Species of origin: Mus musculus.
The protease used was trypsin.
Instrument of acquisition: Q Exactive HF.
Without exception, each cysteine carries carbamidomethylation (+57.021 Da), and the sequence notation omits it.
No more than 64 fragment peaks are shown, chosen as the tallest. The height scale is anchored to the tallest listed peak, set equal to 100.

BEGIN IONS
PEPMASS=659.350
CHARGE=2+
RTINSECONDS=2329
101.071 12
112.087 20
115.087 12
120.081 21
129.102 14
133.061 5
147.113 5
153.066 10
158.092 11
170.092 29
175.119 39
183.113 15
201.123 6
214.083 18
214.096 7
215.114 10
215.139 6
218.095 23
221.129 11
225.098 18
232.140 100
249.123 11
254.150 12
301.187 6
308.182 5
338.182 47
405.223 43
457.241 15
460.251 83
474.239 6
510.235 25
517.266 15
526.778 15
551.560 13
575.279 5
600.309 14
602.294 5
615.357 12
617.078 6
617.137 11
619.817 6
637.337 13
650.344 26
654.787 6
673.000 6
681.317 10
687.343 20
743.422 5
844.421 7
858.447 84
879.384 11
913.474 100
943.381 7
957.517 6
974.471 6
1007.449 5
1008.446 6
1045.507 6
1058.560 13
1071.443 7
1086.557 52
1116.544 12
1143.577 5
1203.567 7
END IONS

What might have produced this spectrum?
- FTRPLQDVEGR 99%

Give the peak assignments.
{"y8": 913.474, "y2": 232.140, "b7": 858.447, "y4": 460.251, "b9": 1086.557, "b3": 405.223, "y1": 175.119, "p-H2O²⁺": 650.344, "imm(F)": 120.081, "imm(R-NH3)": 112.087, "y9-NH3²⁺": 526.778, "y8²⁺": 457.241, "a9": 1058.560, "imm(Q)": 101.071, "b5": 615.357, "a2": 221.129, "b2": 249.123, "y1-NH3": 158.092, "y2-NH3": 215.114, "b8": 957.517, "b5²⁺": 308.182, "y5": 575.279, "b10": 1143.577, "b6": 743.422}